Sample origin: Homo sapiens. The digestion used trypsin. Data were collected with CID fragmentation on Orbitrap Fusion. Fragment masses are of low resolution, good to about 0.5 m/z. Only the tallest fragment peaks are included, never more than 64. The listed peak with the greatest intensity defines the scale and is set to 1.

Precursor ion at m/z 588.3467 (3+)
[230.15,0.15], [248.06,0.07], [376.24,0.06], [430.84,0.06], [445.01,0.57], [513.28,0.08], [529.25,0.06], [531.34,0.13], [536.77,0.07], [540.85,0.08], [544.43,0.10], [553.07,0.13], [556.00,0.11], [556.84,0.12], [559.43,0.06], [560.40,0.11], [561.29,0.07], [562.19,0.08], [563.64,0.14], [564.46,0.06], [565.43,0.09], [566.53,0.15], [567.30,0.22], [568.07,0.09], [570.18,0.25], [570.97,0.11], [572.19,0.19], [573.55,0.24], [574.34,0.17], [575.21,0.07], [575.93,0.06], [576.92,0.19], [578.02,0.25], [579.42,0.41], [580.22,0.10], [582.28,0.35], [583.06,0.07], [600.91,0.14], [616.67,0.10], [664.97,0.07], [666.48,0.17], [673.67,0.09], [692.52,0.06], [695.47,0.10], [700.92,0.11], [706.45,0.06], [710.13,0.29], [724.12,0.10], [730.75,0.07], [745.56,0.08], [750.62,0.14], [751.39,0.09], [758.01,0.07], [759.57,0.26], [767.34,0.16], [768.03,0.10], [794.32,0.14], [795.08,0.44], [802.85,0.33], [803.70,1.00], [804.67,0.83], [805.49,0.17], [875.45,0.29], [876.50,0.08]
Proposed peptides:
1) (+229.16)-STIK(+229.16)PSQMSVAR [very high, 99%]
Modifications: a TMT 6/10/11-plex tag on the N-terminus and a TMT 6/10/11-plex tag on K4; Chemical formula: C70[13C]8H137N19[15N]2O22S; Theoretical neutral mass: 1762.0177 Da; Precursor mass error: +0.3 ppm; Intensity explained: 30%; Protein's organism: Homo sapiens; Precursor neutral mass: 1762.018 Da
Ions assigned: 445.01 b4(2+) | 795.08 b11(2+) | 582.28 parent-H2O(3+) | 875.45 y8 | 710.13 b9(2+) | 759.57 b10(2+) | 666.48 b8(2+) | 750.62 b10-H2O(2+) | 600.91 b7(2+) | 531.34 b3 | 724.12 y11(2+) | 673.67 y10(2+) | 513.28 b3-H2O | 876.50 y8 M+1 | 536.77 b6(2+)